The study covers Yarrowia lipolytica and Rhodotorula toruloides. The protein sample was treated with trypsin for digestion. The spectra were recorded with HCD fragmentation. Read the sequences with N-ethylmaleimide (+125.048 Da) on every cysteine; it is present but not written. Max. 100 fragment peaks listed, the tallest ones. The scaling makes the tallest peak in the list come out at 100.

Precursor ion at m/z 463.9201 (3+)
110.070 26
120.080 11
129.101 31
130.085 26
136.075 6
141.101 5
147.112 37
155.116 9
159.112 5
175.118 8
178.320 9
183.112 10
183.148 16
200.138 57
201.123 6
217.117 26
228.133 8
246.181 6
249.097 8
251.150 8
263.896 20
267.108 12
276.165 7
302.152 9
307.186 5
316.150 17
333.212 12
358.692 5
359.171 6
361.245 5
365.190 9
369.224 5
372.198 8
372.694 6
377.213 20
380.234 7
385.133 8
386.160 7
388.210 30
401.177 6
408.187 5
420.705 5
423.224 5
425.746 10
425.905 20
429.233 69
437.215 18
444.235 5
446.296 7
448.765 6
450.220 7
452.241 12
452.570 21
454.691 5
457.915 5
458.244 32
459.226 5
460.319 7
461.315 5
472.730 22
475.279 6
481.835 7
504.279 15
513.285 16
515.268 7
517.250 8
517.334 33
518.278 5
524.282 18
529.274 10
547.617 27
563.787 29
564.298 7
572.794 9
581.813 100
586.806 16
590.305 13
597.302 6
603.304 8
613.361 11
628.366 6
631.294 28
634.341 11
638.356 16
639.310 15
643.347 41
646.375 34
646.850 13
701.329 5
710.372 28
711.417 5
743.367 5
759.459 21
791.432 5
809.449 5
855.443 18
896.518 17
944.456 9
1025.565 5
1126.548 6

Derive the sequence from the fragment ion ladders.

Precursor: m/z 463.9201; charge: 3+; neutral mass: 1388.738 Da.

y fragments, read from the C-terminus, starting with one water and one proton (19.018):
y1 147.112: +128.094 = K
y2 246.181: +99.069 = V
y3 333.212: +87.031 = S
y4 446.296: +113.084 = L/I
y5 517.334: +71.038 = A
y6 646.375: +129.041 = E
y7 759.459: +113.084 = L/I
y8 896.518: +137.059 = H
y9 1025.565: +129.047 = E
Remaining mass between the last y ion and MH+: 364.18 = an unread stretch

b fragments, read from the N-terminus, starting with one proton (1.007):
b2 228.133: +227.126 = a gap, perhaps A + R, or L/I + N, or Q + V
b3 365.190: +137.057 = H
b5 631.294: +266.104 = a gap, perhaps E + H
b(n) 944.456: +313.162 = an unread stretch

What the steps support is <227.126>HEHLEALSVK; they leave the rest open. Leu and Ile weigh the same, so both are written L.

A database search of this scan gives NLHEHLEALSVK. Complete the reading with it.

227.126 = NL (calculated 227.127)
Calculated mass 1388.741 Da; observed 1388.738 Da.

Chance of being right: 99%
Fragment matches: 110.07 [H immonium]; 129.10 [y1-H2O]; 130.09 [y1-NH3]; 147.11 [y1]; 183.11 [int LS-H2O]; 200.14 [a2]; 201.12 [int LS]; 228.13 [b2]; 246.18 [y2]; 249.10 [int HE-H2O]; 251.15 [int LH]; 267.11 [int HE]; 316.15 [b5++]; 333.21 [y3]; 365.19 [b3]; 372.69 [b6++]; 380.23 [y7++]; 388.21 [y10+++]; 425.91 [y11+++]; 437.22 [b7++]; 446.30 [y4]; 448.77 [y8++]; 457.92 [parent-H2O+++]; 458.24 [parent-NH3+++]; 472.73 [b8++]; 504.28 [y9-H2O++]; 513.29 [y9++]; 517.25 [int LHEH]; 517.33 [y5]; 529.27 [b9++]; 563.79 [b10-H2O++]; 572.79 [b10++]; 581.81 [y10++]; 628.37 [y6-H2O]; 631.29 [b5]; 638.36 [y11++]; 646.38 [y6]; 759.46 [y7]; 896.52 [y8]; 944.46 [b8]; 1025.57 [y9]; 1126.55 [b10-H2O]